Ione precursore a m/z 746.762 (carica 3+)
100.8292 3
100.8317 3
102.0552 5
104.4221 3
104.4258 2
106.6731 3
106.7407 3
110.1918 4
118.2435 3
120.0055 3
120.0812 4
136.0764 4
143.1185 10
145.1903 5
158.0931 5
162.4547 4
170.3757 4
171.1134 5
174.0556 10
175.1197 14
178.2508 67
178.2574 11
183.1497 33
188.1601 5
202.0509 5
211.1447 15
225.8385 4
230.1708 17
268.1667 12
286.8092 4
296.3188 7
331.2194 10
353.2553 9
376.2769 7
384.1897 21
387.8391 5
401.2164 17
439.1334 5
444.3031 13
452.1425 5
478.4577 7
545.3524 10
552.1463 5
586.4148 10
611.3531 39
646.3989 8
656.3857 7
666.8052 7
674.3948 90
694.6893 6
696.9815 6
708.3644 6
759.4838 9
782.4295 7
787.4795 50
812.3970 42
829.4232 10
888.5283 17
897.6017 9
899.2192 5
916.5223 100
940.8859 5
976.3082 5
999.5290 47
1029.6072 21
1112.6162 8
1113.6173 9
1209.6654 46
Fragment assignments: 175.1197: y1 +R; 401.2164: y3 +PE; 611.3531: y5 +PL; 829.4232: y6 +W[+31.9898]; 999.5290: y8 +GL; 1112.6162: y9 +L; 1209.6654: y10 +P; 331.2194: b1 +[+229.1629]-T; 444.3031: b2 +L; 545.3524: b3 +T; 674.3948: b4 +E; 787.4795: b5 +L; 916.5223: b6 +E; 1029.6072: b7 +L; 158.0931: y1-NH3; 384.1897: y3-NH3; 812.3970: y6-NH3; 656.3857: b4-H2O; 646.3989: a4; 759.4838: a5; 888.5283: a6; 143.1185: internal LG-CO; 171.1134: internal LG; 183.1497: internal LP-CO; 211.1447: internal LP; 268.1667: internal PLG; 102.0552: immonium E; 230.1708: whole tag; 1113.6173: y9 M+1
First choice: [+229.1629]-TLTELELPLGLW[+31.9898]PLPER
Chance of being right: 90%
Mods: a TMT 6/10/11-plex tag on the N-terminus and dioxidation on W12
Elemental formula: C101[13C]4H169N22[15N]O30
Calculated mass: 2237.2510 Da
Bonds covered: 13 of 16
From protein: Carbamoyl phosphate synthase large chain (carB, B8FT10)
Location: 870-886
Residues the ladder does not order: G10-L11, P13-L14, P15-E16

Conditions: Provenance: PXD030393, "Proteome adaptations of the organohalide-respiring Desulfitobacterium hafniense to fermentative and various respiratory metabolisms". Taxonomy: Desulfitobacterium hafniense DCB-2. The sample: strain: DCB-2; material: cells; extract: OFF-Gel peptide fraction; fraction: 01. Proteins were cut into peptides with trypsin. The fragmentation method was HCD, and the measurements were made on Orbitrap Fusion Lumos.